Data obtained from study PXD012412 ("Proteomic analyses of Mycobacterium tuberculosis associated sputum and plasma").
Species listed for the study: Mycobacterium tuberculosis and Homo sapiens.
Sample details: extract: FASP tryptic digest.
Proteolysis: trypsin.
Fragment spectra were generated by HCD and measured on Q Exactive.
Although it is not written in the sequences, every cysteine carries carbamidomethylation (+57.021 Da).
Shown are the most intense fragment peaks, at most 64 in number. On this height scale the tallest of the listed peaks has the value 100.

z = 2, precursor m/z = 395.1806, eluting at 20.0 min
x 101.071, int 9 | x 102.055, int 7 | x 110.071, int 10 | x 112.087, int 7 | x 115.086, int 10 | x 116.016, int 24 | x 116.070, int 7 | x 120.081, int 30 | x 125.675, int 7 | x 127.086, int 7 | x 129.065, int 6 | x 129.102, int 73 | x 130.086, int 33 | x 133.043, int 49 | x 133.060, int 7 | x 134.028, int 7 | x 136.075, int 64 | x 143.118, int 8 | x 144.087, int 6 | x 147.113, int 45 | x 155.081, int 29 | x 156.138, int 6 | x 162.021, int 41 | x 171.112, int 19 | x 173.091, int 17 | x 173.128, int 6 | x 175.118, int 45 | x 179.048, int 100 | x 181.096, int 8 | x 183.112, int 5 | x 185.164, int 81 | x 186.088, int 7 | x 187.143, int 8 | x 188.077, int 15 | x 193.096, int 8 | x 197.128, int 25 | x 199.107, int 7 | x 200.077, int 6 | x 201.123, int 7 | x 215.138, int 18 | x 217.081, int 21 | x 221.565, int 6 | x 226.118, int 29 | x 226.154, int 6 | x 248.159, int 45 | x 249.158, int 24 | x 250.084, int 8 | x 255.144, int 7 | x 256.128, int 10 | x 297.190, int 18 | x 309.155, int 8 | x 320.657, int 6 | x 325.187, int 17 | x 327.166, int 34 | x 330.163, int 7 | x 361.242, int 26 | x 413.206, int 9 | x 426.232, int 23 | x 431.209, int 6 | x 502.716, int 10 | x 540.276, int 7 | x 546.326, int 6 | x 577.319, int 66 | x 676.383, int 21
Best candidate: TPGAVNAC (very strong)
Molecular formula: C31H52N10O12S
Calculated mass: 788.3487 Da
Error: -2.6 ppm
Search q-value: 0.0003
Protein: Lysozyme C (LYZ, P61626)
Species: Homo sapiens
Stretches of unproven order: T1-P2
Identified fragments: 179.05 = y1 +C; 250.08 = y2 +A; 199.11 = b2 +TP; 256.13 = b3 +G; 327.17 = b4 +A; 426.23 = b5 +V; 540.28 = b6 +N; 181.10 = b2-H2O; 309.16 = b4-H2O; 171.11 = a2; 133.04 = immonium C(cam)